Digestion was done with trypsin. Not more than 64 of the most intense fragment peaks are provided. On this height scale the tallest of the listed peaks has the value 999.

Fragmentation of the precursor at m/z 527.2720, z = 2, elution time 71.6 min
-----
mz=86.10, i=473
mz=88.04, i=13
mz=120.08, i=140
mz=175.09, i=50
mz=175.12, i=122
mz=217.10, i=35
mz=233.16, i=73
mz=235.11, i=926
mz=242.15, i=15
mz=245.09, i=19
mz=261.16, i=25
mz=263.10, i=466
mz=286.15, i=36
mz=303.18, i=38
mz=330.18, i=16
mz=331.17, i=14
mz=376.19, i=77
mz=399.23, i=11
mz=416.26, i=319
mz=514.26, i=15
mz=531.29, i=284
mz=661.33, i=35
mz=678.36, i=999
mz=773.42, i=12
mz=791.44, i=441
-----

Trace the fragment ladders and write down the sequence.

Precursor at m/z 527.2720 and 2+, hence neutral mass 1052.529 Da.

y series, C-terminal end first, starting from the mass of water plus a proton (19.018):
y1 175.12: +156.10 = R
y2 303.18: +128.06 = Q
y3 416.26: +113.08 = L/I
y4 531.29: +115.03 = D
y5 678.36: +147.07 = F
y6 791.44: +113.08 = L/I
MH+ minus the last y ion: 262.10 = a gap that could be D + F, or M + M

b series, N-terminal end first, starting from the mass of a proton (1.007):
b2 263.10: +262.09 = a gap that could be D + F, or M + M
b3 376.19: +113.09 = L/I

These steps get as far as [gap 262.09]LFDLQR, leaving the gaps open. L stands for leucine or isoleucine, which have the same mass.

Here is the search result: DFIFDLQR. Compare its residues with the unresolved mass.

The gap of 262.09 is DF, calculated 262.095.
Whole peptide: calculated 1052.529 Da, measured 1052.529.

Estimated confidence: 99%
Assigned peaks: 175.12 [y1+], 303.18 [y2+], 416.26 [y3+], 531.29 [y4+], 678.36 [y5+], 791.44 [y6+], 263.10 [b2+], 376.19 [b3+], 286.15 [y2-NH3+], 399.23 [y3-NH3+], 514.26 [y4-NH3+], 661.33 [y5-NH3+], 331.17 [y5-NH3++], 245.09 [b2-H2O+], 88.04 [a1+], 235.11 [a2+], 233.16 [int FI-CO], 242.15 [int LQ], 261.16 [int FI], 86.10 [imm L/I], 120.08 [imm F]